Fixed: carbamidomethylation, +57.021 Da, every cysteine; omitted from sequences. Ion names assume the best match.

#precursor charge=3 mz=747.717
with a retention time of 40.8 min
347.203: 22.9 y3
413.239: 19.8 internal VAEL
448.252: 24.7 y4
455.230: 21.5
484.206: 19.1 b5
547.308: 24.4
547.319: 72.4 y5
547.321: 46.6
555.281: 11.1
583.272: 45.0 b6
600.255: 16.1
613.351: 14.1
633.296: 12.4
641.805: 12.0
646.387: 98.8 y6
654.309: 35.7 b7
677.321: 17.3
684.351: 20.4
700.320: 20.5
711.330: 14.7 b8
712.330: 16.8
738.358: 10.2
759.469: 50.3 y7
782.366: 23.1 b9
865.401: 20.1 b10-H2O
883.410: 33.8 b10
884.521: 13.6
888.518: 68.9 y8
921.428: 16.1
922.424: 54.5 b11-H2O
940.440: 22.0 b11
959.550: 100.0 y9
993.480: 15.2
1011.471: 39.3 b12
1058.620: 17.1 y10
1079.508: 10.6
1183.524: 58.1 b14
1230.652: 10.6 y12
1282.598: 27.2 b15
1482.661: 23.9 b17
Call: APEADVAGATGAN(deam)GVAELVVTATR [fairly high, 90%]
Elemental formula: C94H157N27O36; Monoisotopic mass: 2240.1285 Da; Bonds covered: 16 of 23; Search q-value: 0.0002; From protein: Vitamin B12 receptor (CCNA_01826, A0A0H3C7I0); Location: 27-50; Species: Caulobacter vibrioides; Residues whose order the peaks leave open: A1-D5, N13-G14, A22-R24

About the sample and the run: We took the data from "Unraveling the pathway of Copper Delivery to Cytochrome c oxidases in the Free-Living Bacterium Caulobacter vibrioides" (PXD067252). Biological source: Caulobacter vibrioides NA1000. Sample details: strain: NA1000; material: whole cells. Digest: trypsin. MS instrument: timsTOF Pro.